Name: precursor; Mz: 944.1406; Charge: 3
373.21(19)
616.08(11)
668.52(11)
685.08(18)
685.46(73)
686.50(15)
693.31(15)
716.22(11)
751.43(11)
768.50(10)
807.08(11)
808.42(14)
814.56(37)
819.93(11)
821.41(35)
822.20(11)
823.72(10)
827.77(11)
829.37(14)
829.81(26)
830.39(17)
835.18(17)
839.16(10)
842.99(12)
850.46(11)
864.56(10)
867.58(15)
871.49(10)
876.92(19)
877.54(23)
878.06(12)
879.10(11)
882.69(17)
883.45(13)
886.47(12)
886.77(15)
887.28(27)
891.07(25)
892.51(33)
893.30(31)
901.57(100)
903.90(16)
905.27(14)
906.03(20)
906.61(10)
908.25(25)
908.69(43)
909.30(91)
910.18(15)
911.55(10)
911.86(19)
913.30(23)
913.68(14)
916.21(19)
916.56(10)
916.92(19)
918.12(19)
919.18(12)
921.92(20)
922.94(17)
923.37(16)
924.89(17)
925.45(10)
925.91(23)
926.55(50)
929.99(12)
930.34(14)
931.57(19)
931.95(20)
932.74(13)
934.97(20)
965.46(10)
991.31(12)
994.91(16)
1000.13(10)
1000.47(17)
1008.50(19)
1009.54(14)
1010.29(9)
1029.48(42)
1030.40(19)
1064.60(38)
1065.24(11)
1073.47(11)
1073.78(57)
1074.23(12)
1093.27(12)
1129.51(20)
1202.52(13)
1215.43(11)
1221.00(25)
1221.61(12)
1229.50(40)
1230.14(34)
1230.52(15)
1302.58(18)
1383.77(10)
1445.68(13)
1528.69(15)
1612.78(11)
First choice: KIDMQLQLSSAANQSSVGASEPSQPTR
Reliability: 0.90
Molecular formula: C116H196N36O44S
Calculated mass: 2829.3927 Da
Error: +2.6 ppm
Explained intensity: 27%
Bond coverage: 8 of 26
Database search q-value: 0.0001
Observed mass: 2829.400 Da
Fragment assignments:
373.21  y3
685.46  y6
814.56  y7
901.57  y8
1029.48  y10
1302.58  y13
716.22  y14^2+
930.34  b18^2+
1073.78  b21^2+
1229.50  b24^2+
892.51  b17-H2O^2+
1064.60  b21-H2O^2+
808.42  y16^2+ or b15^2+
686.50  y6 isotope
1030.40  y10 isotope

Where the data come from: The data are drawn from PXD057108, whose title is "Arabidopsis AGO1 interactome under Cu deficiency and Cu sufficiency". Organism of origin: Arabidopsis thaliana. Seedlings grown 12 days on Cu-sufficient or Cu-deficient plates; TST-AGO1 complexes purified on Strep-Tactin XT; short SDS-PAGE, in-gel trypsin digestion, C18 desalting; nanoLC C18 60 min gradient, Orbitrap Fusion positive DDA Top50 with CID ion-trap MS/MS. Sample conditions: strain: Col-0; material: seedlings; time: 12 days growth; extract: Strep-Tactin affinity purification of TST-AGO1 complexes. Enzyme used for proteolysis: trypsin. MS2 spectra: CID, acquired on Orbitrap Fusion. Fragment tolerance: 0.5 m/z.